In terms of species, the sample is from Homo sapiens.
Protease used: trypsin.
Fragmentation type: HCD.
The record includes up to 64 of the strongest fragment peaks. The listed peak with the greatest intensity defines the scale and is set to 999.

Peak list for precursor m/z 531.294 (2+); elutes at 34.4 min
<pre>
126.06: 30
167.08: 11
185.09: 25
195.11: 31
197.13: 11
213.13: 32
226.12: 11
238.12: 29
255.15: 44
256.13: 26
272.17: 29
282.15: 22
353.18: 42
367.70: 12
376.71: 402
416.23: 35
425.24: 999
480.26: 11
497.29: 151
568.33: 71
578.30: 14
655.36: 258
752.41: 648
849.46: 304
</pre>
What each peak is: [(272.17, "y2"), (497.29, "y4"), (568.33, "y5"), (655.36, "y6"), (752.41, "y7"), (376.71, "y7++"), (849.46, "y8"), (425.24, "y8++"), (213.13, "b2"), (255.15, "y2-NH3"), (480.26, "y4-NH3"), (367.70, "y7-H2O++"), (416.23, "y8-H2O++"), (195.11, "b2-H2O"), (167.08, "int PS-H2O"), (185.09, "int PS"), (197.13, "int VP"), (226.12, "int PQ"), (238.12, "int PSA-H2O"), (256.13, "int PSA"), (282.15, "int PPS"), (353.18, "int PPSA"), (578.30, "int PPSAPQ")]
Match: [+42.0106]-AVPPSAPQPR, 0.99
Molecular formula: C47H76N14O14
From protein: Ethanolamine kinase 2 (ETNK2, Q9NVF9)
Taxon: Homo sapiens
Precursor neutral mass: 1060.573 Da